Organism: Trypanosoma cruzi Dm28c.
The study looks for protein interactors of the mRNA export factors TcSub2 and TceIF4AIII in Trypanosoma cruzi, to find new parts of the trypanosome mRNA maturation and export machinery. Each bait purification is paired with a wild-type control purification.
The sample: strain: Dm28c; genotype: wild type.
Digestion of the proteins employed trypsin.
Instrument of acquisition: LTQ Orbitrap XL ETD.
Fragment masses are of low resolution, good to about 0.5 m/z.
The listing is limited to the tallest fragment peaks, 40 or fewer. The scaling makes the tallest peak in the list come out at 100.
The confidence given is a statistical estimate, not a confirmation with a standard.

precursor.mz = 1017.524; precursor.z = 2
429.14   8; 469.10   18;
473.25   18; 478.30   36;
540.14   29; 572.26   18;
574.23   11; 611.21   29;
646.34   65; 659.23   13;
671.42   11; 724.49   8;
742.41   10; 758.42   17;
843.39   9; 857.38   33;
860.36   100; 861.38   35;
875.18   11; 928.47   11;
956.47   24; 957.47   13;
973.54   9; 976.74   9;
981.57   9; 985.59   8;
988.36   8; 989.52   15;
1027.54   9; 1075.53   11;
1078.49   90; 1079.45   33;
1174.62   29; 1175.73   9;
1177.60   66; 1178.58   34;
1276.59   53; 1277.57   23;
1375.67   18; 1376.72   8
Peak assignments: {"860.36": "y8", "1078.49": "y10", "1177.60": "y11", "1276.59": "y12", "1375.67": "y13", "875.18": "y16++", "659.23": "b6", "758.42": "b7", "857.38": "b8", "956.47": "b9", "1027.54": "b10", "1174.62": "b11", "843.39": "y8-NH3", "989.52": "y9-H2O", "928.47": "a9", "861.38": "y8 isotope", "957.47": "b9 isotope", "1079.45": "y10 isotope", "1175.73": "b11 isotope", "1178.58": "y11 isotope", "1277.57": "y12 isotope", "1376.72": "y13 isotope"}
Best hit: VGEPFEVVVAFPESDSVVK, probability 0.90
Mods: none; Molecular formula: C94H144N20O30; Calculated monoisotopic mass: 2033.0357 Da; Intensity explained: 67%; Cleavages seen: 7 of 18; Precursor neutral mass: 2033.033 Da